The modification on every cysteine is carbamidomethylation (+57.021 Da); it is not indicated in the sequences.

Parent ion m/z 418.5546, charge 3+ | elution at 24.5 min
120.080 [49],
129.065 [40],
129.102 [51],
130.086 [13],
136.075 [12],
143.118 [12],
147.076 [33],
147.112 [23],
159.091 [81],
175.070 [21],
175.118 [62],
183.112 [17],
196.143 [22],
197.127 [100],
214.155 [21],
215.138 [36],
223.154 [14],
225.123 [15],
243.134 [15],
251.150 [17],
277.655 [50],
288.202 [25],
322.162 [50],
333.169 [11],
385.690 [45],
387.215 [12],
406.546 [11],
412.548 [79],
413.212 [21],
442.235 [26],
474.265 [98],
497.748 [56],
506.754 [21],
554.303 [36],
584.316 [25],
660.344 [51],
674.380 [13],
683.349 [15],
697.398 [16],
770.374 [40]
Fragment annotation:
  175.118 y1
  214.155 a2
  225.123 b2-NH3
  277.655 y4++
  288.202 y2
  333.169 y5-H2O++
  385.690 y6++
  412.548 precursor-H2O+++
  442.235 y7++
  497.748 y8-H2O++
  506.754 y8++
  554.303 y4
  683.349 y5
  770.374 y6
Potential peptides: {"QIELSEHEIR": "99%"}
PTMs: none; Explained intensity: 37%; Backbone bonds with an ion: 7 of 9; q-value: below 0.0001; From protein: Mitochondrial sorting homolog (mspn-1, P54815); Taxon: Caenorhabditis elegans; Neutral mass: 1252.642 Da

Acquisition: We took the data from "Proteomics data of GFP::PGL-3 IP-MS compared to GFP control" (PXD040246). The origin of the sample is Caenorhabditis elegans. Proteolytic enzyme: trypsin. Recorded with HCD fragmentation (instrument: Orbitrap Exploris 480).